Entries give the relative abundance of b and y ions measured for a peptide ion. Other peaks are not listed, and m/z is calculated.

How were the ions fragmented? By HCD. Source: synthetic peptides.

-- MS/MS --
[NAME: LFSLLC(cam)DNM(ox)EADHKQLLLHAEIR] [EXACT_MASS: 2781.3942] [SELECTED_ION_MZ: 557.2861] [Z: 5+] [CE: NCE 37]
m/z;rel. int. [%];annotation
175.119;41;y1
261.160;67;b2
288.203;80;y2
313.174;67;y5²⁺
348.192;57;b3
417.246;22;y3
453.274;25;y11³⁺
461.276;15;b4
488.283;77;y4
515.295;11;y13³⁺
625.342;100;y5
645.335;15;y16³⁺
679.407;20;y11²⁺
738.426;57;y6
772.439;15;y13²⁺
851.510;45;y7
964.594;26;y8
1092.652;27;y9
1220.747;12;y10

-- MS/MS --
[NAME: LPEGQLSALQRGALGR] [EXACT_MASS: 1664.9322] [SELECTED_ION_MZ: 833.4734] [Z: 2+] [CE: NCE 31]
m/z;rel. int. [%];annotation
175.119;21;y1
211.144;9;b2
232.140;4;y2
340.187;3;b3
473.283;18;y5
525.267;12;b5
571.344;4;y11²⁺
638.351;4;b6
661.365;7;b13²⁺
663.884;100;y13²⁺
717.907;4;b14²⁺
728.405;20;y14²⁺
776.931;22;y15²⁺
1028.596;3;y10
1141.680;3;y11
1193.664;7;b11
1321.722;3;b13
1491.828;8;b15

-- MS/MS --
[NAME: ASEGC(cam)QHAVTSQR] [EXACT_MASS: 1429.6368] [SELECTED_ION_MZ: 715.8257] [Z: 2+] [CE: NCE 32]
m/z;rel. int. [%];annotation
175.119;20;y1
390.210;20;y3
491.257;85;y4
572.270;91;y10²⁺
590.326;39;y5
636.791;26;y11²⁺
661.363;100;y6
680.307;24;y12²⁺
798.422;68;y7
841.326;30;b8
1143.532;26;y10

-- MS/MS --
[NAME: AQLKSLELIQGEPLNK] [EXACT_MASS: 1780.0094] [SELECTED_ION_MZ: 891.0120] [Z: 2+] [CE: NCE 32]
m/z;rel. int. [%];annotation
147.113;4;y1
200.103;72;b2
261.156;27;y2
313.187;19;b3
374.240;5;y3
441.282;3;b4
471.293;100;y4
528.314;10;b5
600.335;3;y5
641.398;7;b6
657.357;26;y6
734.922;9;y13²⁺
770.441;8;b7
785.415;17;y7
791.464;8;y14²⁺
883.525;11;b8
898.499;19;y8
996.609;15;b9
1011.583;16;y9
1124.667;3;b10
1140.626;18;y10
1253.710;12;y11
1310.731;13;b12
1340.742;38;y12
1468.837;13;y13
1581.921;7;y14

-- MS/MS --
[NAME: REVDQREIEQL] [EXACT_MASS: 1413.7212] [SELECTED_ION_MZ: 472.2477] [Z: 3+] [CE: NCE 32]
m/z;rel. int. [%];annotation
132.102;20;y1
260.160;1;y2
286.151;2;b2
385.219;3;b3
392.707;9;b6²⁺
457.228;50;b7²⁺
500.246;33;b4
513.770;43;b8²⁺
565.296;4;y9²⁺
578.291;100;b9²⁺
642.321;44;b10²⁺
784.406;3;b6

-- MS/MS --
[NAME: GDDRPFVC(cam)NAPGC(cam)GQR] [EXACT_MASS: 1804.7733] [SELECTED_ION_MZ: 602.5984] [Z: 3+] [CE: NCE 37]
m/z;rel. int. [%];annotation
173.056;1;b2
175.119;9;y1
337.656;20;y6²⁺
344.656;2;b6²⁺
360.199;5;y3
394.190;5;b7²⁺
444.184;6;b4
474.206;3;b8²⁺
520.230;7;y4
531.227;1;b9²⁺
566.746;2;b10²⁺
577.251;27;y5
674.304;100;y6
688.305;15;b6
745.341;8;y7
787.373;18;b7
859.384;7;y8
947.404;5;b8
1019.415;3;y9
1061.447;7;b9
1132.484;3;b10

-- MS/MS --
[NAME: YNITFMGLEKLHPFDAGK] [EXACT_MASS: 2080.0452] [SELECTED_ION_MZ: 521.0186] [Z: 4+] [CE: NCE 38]
m/z;rel. int. [%];annotation
147.113;19;y1
204.134;22;y2
275.171;53;y3
278.114;51;b2
317.663;14;y6²⁺
386.193;1;y7²⁺
390.198;25;y4
391.198;7;b3
492.245;1;b4
506.782;6;y9²⁺
537.267;21;y5
571.304;8;y10²⁺
627.846;4;y11²⁺
634.320;100;y6
656.356;27;y12²⁺
721.877;18;y13²⁺
771.378;24;y7
795.411;7;y14²⁺
845.935;3;y15²⁺
846.434;4;b14²⁺
884.462;17;y8
902.477;3;y16²⁺
1012.557;11;y9
1141.600;8;y10
1311.706;6;y12
1442.746;2;y13

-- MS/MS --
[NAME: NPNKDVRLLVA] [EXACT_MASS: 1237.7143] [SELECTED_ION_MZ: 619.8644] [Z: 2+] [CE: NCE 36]
m/z;rel. int. [%];annotation
189.123;14;y2
212.103;30;b2
326.146;4;b3
514.317;3;y9²⁺
525.806;4;b9²⁺
562.843;33;y10²⁺
569.268;4;b5
571.393;14;y5
575.341;5;b10²⁺
670.461;100;y6
785.488;74;y7
913.583;58;y8
1027.626;52;y9
1124.679;5;y10

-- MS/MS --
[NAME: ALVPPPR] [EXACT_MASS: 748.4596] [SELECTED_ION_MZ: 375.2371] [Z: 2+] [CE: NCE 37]
m/z;rel. int. [%];annotation
175.119;33;y1
185.128;54;b2
233.642;23;y4²⁺
272.172;25;y2
369.224;72;y3
466.277;100;y4
565.346;12;y5